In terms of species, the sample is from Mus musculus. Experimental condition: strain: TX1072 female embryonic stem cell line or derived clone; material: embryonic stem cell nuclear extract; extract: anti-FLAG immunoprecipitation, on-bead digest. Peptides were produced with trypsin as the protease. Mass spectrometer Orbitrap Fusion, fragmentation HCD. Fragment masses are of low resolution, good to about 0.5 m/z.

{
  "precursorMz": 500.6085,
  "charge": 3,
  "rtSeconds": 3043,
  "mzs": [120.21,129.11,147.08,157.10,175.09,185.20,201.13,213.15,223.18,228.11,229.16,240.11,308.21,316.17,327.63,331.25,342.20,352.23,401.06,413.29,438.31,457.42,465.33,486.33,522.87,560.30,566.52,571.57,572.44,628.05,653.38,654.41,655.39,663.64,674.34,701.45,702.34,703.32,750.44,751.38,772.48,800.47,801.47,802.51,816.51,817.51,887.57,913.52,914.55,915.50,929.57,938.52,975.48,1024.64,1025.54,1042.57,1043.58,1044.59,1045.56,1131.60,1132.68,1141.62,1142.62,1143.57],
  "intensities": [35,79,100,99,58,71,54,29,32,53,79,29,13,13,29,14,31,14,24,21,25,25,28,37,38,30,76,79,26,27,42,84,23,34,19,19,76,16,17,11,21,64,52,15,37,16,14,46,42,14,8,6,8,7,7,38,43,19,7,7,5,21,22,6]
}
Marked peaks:
mz,ion
120.21,immonium F
129.11,y1-H2O+
147.08,y1+ or a2+
157.10,b2-H2O+
175.09,b2+
228.11,b3-H2O+
331.25,a4+
401.06,y6++
438.31,y3+
457.42,y7++
566.52,y4+
571.57,y9++
628.05,y10++
653.38,y5+
663.64,y11++
800.47,y6+
913.52,y7+
1024.64,y8-H2O+
1025.54,y8-NH3+
1042.57,y8+
1141.62,y9+
Leading candidate: SSAIVEIFSKYQK
Certainty: almost certain
Modified residues: none; Precursor error: +0.4 ppm; Intensity explained: 45%; Backbone bonds with an ion: 9 of 12; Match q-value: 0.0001; Organism: Mus musculus; Observed mass: 1498.804 Da; Residues the ladder does not order: Y11-K13